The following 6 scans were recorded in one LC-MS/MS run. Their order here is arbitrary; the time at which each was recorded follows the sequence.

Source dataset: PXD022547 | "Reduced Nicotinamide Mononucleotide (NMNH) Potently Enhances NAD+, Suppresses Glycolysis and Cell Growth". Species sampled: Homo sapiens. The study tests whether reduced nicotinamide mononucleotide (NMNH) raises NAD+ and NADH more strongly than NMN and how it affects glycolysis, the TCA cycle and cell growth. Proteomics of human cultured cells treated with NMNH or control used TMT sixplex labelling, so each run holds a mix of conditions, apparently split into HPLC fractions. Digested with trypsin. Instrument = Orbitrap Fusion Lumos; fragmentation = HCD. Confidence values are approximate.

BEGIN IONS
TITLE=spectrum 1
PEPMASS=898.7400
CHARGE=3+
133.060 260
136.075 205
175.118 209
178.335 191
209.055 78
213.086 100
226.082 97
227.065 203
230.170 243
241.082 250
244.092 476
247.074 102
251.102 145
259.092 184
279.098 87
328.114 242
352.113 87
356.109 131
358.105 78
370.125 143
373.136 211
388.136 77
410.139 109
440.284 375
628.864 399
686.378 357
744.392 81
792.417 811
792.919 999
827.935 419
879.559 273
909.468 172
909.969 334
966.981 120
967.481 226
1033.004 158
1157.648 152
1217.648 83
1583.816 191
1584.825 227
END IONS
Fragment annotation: 175.118 = y1, 879.559 = y5, 440.284 = y5^2, 1157.648 = y7, 628.864 = y8^2, 686.378 = y9^2, 1583.816 = y11, 792.417 = y11^2, 827.935 = y12^2, 909.468 = y13^2, 966.981 = y14^2, 244.092 = b2, 373.136 = b3, 226.082 = b2-H2O, 227.065 = b2-NH3, 356.109 = b3-NH3, 213.086 = int(PD), 241.082 = int(EE-H2O), 247.074 = int(MD), 251.102 = int(DY-CO), 259.092 = int(EE), 279.098 = int(DY), 328.114 = int(PDD), 370.125 = int(EEE-H2O), 388.136 = int(EEE), 410.139 = int(MDY), 136.075 = immonium Y, 230.170 = whole tag, 792.919 = y11^2 13C, 909.969 = y13^2 13C, 967.481 = y14^2 13C, 1584.825 = y11 13C
ID: DQEEEMDYAPDDVYDYK[TMT6plex]IAR
Confidence: 0.99
RT: 65.5 min

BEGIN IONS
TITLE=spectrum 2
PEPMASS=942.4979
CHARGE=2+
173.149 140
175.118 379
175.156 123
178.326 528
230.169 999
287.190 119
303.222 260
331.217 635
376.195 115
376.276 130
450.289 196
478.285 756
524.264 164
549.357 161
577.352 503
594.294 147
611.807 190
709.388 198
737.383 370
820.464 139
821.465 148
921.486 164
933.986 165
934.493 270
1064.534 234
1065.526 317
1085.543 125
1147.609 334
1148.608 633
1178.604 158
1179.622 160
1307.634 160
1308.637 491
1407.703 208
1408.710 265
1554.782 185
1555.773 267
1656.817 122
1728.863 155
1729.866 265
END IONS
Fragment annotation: 175.118 = y1, 376.195 = y3, 594.294 = y5, 820.464 = y7, 1147.609 = y10, 1307.634 = y11, 331.217 = b1, 478.285 = b2, 577.352 = b3, 737.383 = b4, 1064.534 = b7, 303.222 = a1, 450.289 = a2, 549.357 = a3, 709.388 = a4, 933.986 = precursor-NH3^2, 230.169 = whole tag, 934.493 = precursor-NH3^2 13C
ID: [TMT6plex]-TFVC[Carbamidomethyl]PTEIIAFSNR
Confidence: 0.99
RT: 80.4 min

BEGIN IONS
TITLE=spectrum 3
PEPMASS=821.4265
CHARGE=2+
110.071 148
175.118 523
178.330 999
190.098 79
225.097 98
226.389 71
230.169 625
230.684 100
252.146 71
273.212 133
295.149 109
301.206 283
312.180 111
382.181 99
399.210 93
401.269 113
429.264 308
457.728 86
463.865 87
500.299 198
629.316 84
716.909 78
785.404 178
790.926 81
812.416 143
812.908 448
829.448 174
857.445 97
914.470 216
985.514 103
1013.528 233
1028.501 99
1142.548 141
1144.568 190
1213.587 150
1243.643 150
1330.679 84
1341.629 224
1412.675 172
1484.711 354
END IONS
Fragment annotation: 175.118 = y1, 312.180 = y2, 399.210 = y3, 629.316 = y5, 785.404 = y7, 1028.501 = y9, 1142.548 = y10, 1213.587 = y11, 1341.629 = y12, 301.206 = b1, 429.264 = b2, 500.299 = b3, 857.445 = b6, 914.470 = b7, 1013.528 = b8, 1144.568 = b9, 1243.643 = b10, 1330.679 = b11, 295.149 = y2-NH3, 382.181 = y3-NH3, 273.212 = a1, 401.269 = a2, 829.448 = a6, 812.416 = precursor-H2O^2, 812.908 = precursor-NH3^2, 225.097 = int(SH), 110.071 = immonium H, 230.169 = whole tag
ID: [TMT6plex]-AQANGWGVMVSHR
Confidence: 0.99
RT: 37.2 min

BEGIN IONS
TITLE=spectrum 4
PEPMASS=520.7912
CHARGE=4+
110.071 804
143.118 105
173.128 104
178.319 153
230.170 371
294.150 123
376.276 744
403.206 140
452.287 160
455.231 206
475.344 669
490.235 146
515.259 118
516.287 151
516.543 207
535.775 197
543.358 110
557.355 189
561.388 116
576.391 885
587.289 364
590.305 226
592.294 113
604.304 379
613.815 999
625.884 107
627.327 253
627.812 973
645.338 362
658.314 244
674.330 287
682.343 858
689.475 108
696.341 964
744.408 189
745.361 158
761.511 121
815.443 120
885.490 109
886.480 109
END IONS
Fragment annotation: 376.276 = y1, 475.344 = y2, 576.391 = y3, 689.475 = y4, 658.314 = b6, 515.259 = b9^2, 592.294 = b11^2, 627.812 = b12^2, 696.341 = b13^2, 143.118 = a2, 516.287 = precursor-H2O^4, 110.071 = immonium H, 230.170 = whole tag, 516.543 = precursor-H2O^4 13C
ID: AVSREDSQRPGAHLTVK[TMT6plex]
Confidence: 0.99
RT: 23.0 min

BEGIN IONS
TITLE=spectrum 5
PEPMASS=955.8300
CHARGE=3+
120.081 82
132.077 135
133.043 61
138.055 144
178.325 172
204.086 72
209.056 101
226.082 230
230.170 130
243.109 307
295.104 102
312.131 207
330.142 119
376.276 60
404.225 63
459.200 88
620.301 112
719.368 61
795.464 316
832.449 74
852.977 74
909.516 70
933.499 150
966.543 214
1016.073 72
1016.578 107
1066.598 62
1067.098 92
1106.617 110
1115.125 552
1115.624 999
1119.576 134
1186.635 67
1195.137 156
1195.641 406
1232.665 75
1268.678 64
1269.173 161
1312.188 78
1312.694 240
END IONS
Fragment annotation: 404.225 = y3, 620.301 = y5, 719.368 = y6, 832.449 = y7, 933.499 = y8, 1119.576 = y9, 1232.665 = y10, 795.464 = y11^2, 852.977 = y12^2, 909.516 = y13^2, 966.543 = y14^2, 1016.073 = y15^2, 1066.598 = y16^2, 1115.125 = y17^2, 1195.137 = y18^2, 1268.678 = y19^2, 1312.188 = y20^2, 243.109 = b2, 330.142 = b3, 1106.617 = y17-NH3^2, 1186.635 = y18-NH3^2, 226.082 = b2-NH3, 312.131 = b3-H2O, 459.200 = b4-H2O, 120.081 = immonium F, 133.043 = immonium C(cam), 230.170 = whole tag, 1016.578 = y15^2 13C, 1067.098 = y16^2 13C, 1115.624 = y17^2 13C, 1195.641 = y18^2 13C, 1269.173 = y19^2 13C
ID: NQSFC[Carbamidomethyl]PTVNLDK[TMT6plex]LWTLVSEQTR
Confidence: 0.99
RT: 98.7 min

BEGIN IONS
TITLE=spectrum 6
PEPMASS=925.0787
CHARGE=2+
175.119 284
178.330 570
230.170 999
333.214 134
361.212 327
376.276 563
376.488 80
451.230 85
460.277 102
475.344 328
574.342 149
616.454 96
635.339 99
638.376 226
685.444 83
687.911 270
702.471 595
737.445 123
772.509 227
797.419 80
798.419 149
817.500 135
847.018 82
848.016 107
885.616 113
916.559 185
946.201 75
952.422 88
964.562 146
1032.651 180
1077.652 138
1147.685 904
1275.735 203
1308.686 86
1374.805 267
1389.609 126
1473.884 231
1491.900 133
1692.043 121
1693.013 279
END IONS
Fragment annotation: 376.276 = y1, 475.344 = y2, 702.471 = y4, 817.500 = y5, 964.562 = y6, 1077.652 = y7, 772.509 = b3, 1032.651 = b5, 1147.685 = b6, 574.342 = b6^2, 1275.735 = b7, 638.376 = b7^2, 1374.805 = b8, 687.911 = b8^2, 1473.884 = b9, 737.445 = b9^2, 685.444 = y4-NH3, 616.454 = a2, 916.559 = precursor-NH3^2, 230.170 = whole tag
ID: [TMT6plex]-GK[TMT6plex]QLFDQVVK[TMT6plex]
Confidence: 0.99
RT: 53.2 min